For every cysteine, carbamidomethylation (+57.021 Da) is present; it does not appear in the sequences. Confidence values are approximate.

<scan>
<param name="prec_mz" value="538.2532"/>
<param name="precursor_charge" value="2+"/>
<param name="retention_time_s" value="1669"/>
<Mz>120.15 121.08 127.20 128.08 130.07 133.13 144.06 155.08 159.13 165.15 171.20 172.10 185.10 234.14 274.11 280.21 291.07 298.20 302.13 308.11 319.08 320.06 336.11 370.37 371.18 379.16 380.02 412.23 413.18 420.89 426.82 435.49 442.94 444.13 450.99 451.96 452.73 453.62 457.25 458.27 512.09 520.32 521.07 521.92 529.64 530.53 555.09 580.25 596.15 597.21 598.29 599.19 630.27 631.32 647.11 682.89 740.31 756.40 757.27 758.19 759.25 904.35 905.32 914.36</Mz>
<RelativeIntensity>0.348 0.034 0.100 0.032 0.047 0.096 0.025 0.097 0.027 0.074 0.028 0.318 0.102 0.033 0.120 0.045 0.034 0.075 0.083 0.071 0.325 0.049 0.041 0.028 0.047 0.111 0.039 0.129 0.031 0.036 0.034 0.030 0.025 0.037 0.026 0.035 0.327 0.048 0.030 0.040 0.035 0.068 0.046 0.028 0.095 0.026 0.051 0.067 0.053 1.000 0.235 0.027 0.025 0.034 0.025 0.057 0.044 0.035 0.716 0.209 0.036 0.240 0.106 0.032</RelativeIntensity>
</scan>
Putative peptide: GNFCGQNLR[Label:13C(6)15N(4)]
Estimated confidence: 99%
Modified residues: a heavy SILAC label on R9; Precursor error: +1.3 ppm; Explained intensity: 72%; Backbone bonds with an ion: 6 of 8; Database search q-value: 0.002; Precursor neutral mass: 1074.492 Da; Order taken from the database: G1-N2, G5-Q6
What each peak is: [(120.15, "immonium F"), (144.06, "a2"), (155.08, "b2-NH3"), (172.10, "b2"), (185.10, "y1"), (280.21, "y2-H2O"), (291.07, "a3"), (298.20, "y2"), (302.13, "b3-NH3"), (319.08, "b3"), (379.16, "y6²⁺"), (412.23, "y3"), (413.18, "y3 isotope"), (452.73, "y7²⁺"), (580.25, "y5-NH3"), (597.21, "y5"), (598.29, "y5 isotope"), (647.11, "b6-NH3"), (740.31, "y6-NH3"), (757.27, "y6"), (758.19, "y6 isotope"), (904.35, "y7"), (905.32, "y7 isotope")]

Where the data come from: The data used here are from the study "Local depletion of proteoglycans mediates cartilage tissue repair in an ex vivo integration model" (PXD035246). Source species: Sus scrofa domesticus. Recorded for this sample: material: articular cartilage explant; medium: SILAC DMEM with 10% dialyzed FBS, heavy arginine and lysine. The enzyme used for digestion was trypsin. Instrument and fragmentation method: Orbitrap Fusion Lumos, HCD. Fragments were measured at unit resolution, so match them within 0.5 m/z.